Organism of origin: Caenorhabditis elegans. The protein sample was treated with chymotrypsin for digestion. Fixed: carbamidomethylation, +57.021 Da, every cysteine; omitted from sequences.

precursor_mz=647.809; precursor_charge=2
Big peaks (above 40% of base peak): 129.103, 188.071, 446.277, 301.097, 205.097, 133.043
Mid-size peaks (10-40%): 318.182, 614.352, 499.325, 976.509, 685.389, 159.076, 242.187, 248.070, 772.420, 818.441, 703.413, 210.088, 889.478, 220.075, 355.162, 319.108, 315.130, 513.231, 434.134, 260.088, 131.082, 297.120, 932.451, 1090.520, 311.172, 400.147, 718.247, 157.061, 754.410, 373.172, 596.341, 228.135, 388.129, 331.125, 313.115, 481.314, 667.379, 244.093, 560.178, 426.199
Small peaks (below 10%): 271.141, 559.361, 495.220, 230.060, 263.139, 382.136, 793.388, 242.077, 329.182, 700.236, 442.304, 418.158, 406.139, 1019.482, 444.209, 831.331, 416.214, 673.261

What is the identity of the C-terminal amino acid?
Tryptophan, W.

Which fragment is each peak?
y1 205.10; y2 318.18; y3 446.28; y4 559.36; y6 703.41; y7 818.44; y8 889.48; y9 976.51; b2 159.08; b3 319.11; b4 406.14; b11 1090.52; b3-H2O 301.10; b4-H2O 388.13; b8-H2O 718.25; b9-H2O 831.33; a2 131.08; internal DGS-H2O 242.08; internal ADG 244.09; internal DGS 260.09; internal SADG 331.13; internal DGSI 373.17; internal CSAD 434.13; internal SIKL 442.30; imm C(cam) 133.04

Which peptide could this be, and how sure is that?
ASCSADGSIKLW [firm, 99%]

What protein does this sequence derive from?
Glutamate-rich WD repeat-containing protein 1 (grwd-1, Q9N393), residues 292 to 303.

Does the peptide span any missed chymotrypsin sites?
Cleavage did not occur after L11; the total is 1.

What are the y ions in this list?
y1, y2, y3, y4, y6, y7, y8 and y9.

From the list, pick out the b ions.
b2, b3, b4 and b11.